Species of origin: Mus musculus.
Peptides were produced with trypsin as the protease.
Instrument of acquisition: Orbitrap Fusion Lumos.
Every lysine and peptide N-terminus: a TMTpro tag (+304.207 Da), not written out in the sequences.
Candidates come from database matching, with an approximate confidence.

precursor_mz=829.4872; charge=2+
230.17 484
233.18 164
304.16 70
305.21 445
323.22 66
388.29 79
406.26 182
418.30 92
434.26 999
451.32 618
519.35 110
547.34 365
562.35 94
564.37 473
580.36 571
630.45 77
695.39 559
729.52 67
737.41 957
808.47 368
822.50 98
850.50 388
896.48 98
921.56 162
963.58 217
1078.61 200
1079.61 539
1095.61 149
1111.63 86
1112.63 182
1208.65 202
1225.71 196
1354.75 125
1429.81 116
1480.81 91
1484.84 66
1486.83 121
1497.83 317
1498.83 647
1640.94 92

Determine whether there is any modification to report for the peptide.
Yes, this peptide carries oxidation to kynurenine on W3.

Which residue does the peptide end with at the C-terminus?
Lysine, K.

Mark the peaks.
304.16: int LW[+3.9949]; 305.21: cleaved tag; 406.26: a1; 434.26: b1; 451.32: y1; 519.35: a2; 547.34: b2; 562.35: y2-H2O; 580.36: y2; 695.39: y3; 737.41: b3; 808.47: y4; 822.50: a4; 850.50: b4; 921.56: y5; 963.58: b5; 1078.61: b6; 1111.63: y6

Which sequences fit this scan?
ELW[+3.9949]IIDEK - 90%

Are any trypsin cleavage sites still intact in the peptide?
No.

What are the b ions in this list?
b1, b2, b3, b4, b5 and b6.

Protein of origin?
Electron transfer flavoprotein-ubiquinone oxidoreductase, mitochondrial (Etfdh, Q921G7), residues 276 to 283.

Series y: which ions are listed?
y1, y2, y3, y4, y5 and y6.